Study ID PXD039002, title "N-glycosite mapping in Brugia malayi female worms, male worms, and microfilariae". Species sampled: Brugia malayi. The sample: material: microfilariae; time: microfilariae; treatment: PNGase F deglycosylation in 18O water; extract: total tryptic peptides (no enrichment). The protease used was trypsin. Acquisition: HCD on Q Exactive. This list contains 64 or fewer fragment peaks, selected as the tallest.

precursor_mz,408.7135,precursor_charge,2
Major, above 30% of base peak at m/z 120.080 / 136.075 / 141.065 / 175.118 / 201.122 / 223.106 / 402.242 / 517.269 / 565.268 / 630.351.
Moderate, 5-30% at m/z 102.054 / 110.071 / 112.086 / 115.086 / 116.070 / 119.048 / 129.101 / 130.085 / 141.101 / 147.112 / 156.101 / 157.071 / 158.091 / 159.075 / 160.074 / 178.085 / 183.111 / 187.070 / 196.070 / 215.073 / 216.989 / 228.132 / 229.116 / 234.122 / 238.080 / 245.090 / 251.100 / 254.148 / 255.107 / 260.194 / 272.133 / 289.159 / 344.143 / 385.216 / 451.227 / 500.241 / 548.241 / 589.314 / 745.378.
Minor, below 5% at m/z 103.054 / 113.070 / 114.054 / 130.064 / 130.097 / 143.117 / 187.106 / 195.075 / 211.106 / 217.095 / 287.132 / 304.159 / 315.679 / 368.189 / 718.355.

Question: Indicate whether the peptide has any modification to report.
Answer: No, there is none to report.

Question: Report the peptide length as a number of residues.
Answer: The peptide is 7 residues long.

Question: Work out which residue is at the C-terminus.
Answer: That is arginine (R).

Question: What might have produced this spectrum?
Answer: ADIDINR
Chance of being right: 0.99

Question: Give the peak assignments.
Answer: 175.12 [y1+], 289.16 [y2+], 402.24 [y3+], 517.27 [y4+], 630.35 [y5+], 315.68 [y5++], 745.38 [y6+], 187.07 [b2+], 158.09 [y1-NH3+], 272.13 [y2-NH3+], 385.22 [y3-NH3+], 500.24 [y4-NH3+], 159.08 [a2+], 344.14 [DID internal], 112.09 [imm R-NH3]

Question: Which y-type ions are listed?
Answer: y1, y2, y3, y4, y5 and y6.

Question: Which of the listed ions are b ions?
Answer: b2.

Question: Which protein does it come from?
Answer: Small ribosomal subunit protein uS13 (Bma-rps-18, A0A1I9FZM2), residues 64 to 70.

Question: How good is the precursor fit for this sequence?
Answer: m/z (calc) = 408.7141; error = -1.6 ppm.